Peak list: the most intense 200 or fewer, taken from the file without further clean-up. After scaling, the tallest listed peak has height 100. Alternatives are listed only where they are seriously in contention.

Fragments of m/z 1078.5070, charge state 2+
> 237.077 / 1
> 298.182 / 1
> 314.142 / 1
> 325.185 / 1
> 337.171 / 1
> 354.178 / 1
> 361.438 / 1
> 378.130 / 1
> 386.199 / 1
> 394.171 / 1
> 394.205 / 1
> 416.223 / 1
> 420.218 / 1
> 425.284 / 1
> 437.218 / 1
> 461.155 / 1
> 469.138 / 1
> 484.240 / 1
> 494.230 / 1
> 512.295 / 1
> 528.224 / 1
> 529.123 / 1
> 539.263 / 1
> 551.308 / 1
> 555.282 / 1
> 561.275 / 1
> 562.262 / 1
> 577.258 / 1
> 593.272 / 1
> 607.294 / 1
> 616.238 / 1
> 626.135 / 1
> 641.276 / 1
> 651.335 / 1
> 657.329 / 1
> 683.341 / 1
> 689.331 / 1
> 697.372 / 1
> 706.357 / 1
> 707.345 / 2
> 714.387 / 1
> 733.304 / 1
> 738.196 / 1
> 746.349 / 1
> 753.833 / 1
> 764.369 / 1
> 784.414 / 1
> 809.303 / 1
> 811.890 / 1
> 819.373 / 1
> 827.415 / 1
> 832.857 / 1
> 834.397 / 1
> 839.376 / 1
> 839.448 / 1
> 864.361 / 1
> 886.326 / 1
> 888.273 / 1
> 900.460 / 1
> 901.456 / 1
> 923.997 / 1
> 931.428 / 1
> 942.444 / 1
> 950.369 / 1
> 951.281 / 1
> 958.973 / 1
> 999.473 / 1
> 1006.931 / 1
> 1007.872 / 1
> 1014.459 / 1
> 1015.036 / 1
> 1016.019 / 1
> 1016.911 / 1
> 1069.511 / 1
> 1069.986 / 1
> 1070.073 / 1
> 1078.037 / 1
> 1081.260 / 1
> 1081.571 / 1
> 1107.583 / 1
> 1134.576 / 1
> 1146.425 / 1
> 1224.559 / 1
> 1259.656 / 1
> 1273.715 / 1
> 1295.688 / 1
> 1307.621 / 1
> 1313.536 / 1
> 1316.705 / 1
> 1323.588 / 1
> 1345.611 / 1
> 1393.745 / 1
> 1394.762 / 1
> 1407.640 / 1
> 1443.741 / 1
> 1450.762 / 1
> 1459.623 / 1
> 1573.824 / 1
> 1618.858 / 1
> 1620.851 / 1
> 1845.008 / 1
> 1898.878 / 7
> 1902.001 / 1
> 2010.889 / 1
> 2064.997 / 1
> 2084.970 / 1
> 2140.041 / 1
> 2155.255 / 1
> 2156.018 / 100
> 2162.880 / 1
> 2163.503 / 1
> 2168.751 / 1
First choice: ASVPTIQDQASAMQLSQC[Carbamidomethyl]AK + a sodium ion in place of a proton (+21.982 Da) (site open)
Confidence in the match: tentative
Peak identities: 551.308: b6-H2O; 562.262: y10^2+; 593.272: y5; 689.331: y6-NH3; 706.357: y6; 834.397: b8; 999.473: y18^2+; 1069.511: precursor-H2O^2+; 1069.986: precursor-NH3^2+; 1459.623: y13; 1898.878: y17; 2084.970: y19; 2156.018: precursor

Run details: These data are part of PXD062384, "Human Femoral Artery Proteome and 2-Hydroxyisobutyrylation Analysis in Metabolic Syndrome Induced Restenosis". The sample analysed here came from Homo sapiens. Cleaved with trypsin. The measurements were made on timsTOF Pro. Fragment peaks have been charge-reduced to 1+ wherever their charge could be determined.